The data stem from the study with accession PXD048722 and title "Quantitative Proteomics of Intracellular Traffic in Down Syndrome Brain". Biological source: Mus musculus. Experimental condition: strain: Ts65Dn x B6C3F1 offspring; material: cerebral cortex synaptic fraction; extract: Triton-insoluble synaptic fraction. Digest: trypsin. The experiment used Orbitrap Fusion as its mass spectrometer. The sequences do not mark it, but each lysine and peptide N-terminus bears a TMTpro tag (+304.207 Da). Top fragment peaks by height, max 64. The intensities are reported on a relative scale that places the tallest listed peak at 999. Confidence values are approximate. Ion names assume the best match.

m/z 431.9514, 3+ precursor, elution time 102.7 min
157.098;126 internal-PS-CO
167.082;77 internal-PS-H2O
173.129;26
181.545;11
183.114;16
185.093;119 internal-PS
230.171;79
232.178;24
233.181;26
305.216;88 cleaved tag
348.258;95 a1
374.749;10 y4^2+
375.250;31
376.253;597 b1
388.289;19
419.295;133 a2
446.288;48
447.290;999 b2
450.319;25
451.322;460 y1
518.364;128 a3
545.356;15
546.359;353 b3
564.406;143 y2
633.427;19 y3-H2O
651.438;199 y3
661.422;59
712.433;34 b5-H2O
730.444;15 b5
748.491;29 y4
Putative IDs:
  AAVPSIK | almost certain, 99%
Modifications: only the fixed ones | Monoisotopic mass: 1292.8313 Da | Precursor mass error: +0.8 ppm | Share of listed intensity explained: 91% | Backbone bonds with an ion: 6 of 6 | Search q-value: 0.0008 | Protein: Phosphoglycerate kinase 1 (Pgk1, P09411) | Location: 42-48 | Taxon: Mus musculus | Neutral mass: 1292.832 Da | Residues whose order the peaks leave open: none